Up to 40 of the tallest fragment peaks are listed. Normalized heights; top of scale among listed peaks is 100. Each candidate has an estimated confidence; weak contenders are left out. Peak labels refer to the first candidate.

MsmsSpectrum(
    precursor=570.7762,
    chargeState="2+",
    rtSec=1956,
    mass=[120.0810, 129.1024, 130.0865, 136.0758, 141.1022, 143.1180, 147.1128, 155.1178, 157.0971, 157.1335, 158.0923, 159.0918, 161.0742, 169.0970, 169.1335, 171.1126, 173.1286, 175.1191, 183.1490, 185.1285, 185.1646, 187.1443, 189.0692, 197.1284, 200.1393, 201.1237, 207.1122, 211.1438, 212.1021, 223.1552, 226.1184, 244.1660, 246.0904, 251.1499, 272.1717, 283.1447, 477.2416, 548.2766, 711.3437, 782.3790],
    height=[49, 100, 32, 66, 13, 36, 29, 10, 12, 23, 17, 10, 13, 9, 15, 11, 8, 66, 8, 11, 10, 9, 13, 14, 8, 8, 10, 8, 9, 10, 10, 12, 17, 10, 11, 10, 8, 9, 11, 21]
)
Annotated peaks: y1 (175.1191), y4 (477.2416), y5 (548.2766), y6 (711.3437), y7 (782.3790), b2 (189.0692), b3 (246.0904), y1-NH3 (158.0923), a2 (161.0742), immonium Y (136.0758)
Proposed peptides: {"GMGLAYATSNR": "99%"}
Mods: none | Formula: C47H77N15O16S | Calculated monoisotopic mass: 1139.5393 Da | Intensity explained: 32% | Bonds covered: 7 of 10 | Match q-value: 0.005 | Measured neutral mass: 1139.538 Da | Termini: one end was not made by the enzyme | Stretches of unproven order: G1-M2, T8-N10

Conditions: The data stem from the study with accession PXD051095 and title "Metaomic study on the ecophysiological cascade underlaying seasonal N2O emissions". Recorded for this sample: organism: wastewater treatment plant microbial community; extract: total protein, tryptic peptides. enzyme=trypsin. Acquired on Q Exactive Plus with HCD.